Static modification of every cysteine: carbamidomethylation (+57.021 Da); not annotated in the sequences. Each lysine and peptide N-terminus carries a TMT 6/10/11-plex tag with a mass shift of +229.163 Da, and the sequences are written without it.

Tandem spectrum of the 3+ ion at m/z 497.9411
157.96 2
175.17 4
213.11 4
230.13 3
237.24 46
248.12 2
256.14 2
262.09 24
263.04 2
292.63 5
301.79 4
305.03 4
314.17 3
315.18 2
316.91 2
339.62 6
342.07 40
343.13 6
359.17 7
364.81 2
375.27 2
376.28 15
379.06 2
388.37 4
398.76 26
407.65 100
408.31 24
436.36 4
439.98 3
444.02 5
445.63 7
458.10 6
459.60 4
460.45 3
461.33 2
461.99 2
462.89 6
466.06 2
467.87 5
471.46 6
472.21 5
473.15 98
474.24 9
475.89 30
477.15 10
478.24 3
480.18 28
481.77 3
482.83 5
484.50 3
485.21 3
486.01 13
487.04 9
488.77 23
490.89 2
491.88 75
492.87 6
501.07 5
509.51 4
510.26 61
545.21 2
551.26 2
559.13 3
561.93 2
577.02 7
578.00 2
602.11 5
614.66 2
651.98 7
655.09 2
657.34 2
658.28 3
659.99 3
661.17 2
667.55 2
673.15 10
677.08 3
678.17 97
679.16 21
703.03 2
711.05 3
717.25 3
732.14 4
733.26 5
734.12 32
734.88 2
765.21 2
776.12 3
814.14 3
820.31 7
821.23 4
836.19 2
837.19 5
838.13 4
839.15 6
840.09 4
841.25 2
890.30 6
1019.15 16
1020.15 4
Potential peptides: {"SPYTPDEPK": 0.99}
Modified residues: only the fixed ones
Chemical formula: C62[13C]8H108N12[15N]2O21
Calculated monoisotopic mass: 1490.8023 Da
Backbone bonds with an ion: 7 of 8
Organism: Mus musculus
Residues the ladder does not order: P2-Y3
Labelled peaks: y2 2+ = 237.24 | b1 = 316.91 | y1 = 376.28 | y5-H2O 2+ = 398.76 | y5 2+ = 407.65 | y2 = 473.15 | y2 isotope = 474.24 | precursor-H2O 3+ = 491.88 | b7 2+ = 510.26 | b3 = 577.02 | b3 isotope = 578.00 | y3 = 602.11 | b4 = 678.17 | b4 isotope = 679.16 | y4 = 717.25 | b6 = 890.30 | b7 = 1019.15 | b7 isotope = 1020.15

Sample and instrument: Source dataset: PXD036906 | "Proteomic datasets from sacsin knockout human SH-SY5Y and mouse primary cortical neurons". The sample originates from Mus musculus. Digest: trypsin. The peptide ions were fragmented by CID. Fragment tolerance: 0.5 m/z.